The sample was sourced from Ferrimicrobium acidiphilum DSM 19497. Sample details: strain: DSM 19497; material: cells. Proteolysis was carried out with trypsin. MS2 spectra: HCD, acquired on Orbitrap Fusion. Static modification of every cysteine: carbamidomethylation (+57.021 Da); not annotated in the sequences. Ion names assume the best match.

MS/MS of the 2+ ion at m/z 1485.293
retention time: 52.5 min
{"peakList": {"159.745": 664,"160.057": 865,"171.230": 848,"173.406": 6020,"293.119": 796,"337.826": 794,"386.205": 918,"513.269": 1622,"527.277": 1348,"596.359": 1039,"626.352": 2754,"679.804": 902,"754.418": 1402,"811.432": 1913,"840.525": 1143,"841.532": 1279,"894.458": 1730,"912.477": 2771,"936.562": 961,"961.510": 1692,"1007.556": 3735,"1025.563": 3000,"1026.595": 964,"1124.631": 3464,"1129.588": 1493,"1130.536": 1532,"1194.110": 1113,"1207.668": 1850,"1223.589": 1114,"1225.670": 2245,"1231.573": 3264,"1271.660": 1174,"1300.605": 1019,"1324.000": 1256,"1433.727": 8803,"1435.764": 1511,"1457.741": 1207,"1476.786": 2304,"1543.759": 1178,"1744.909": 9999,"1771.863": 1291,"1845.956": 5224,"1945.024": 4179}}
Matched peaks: b6+ at 513.27, b7+ at 626.35, b9+ at 754.42, b10+ at 811.43, b11-H2O+ at 894.46, b11+ at 912.48, b12-H2O+ at 1007.56, b12+ at 1025.56, b13+ at 1124.63, b14-H2O+ at 1207.67, y11+ at 1223.59, b14+ at 1225.67, y13+ at 1433.73, y29++ at 1435.76, precursor-NH3++ at 1476.79, y16+ at 1744.91, y17+ at 1845.96, y18+ at 1945.02
Top hit: VGEGAVIGAGTIVTPTIPIFDLSTGEELGR
Confidence in the match: probable, 90%
Formula: C132H217N33O44
Calculated mass: 2968.5757 Da
Explained intensity: 63%
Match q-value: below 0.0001
Species: Ferrimicrobium acidiphilum
Residues whose order the peaks leave open: G2-V6, G8-A9, P15-I17, P18-I19, F20-R30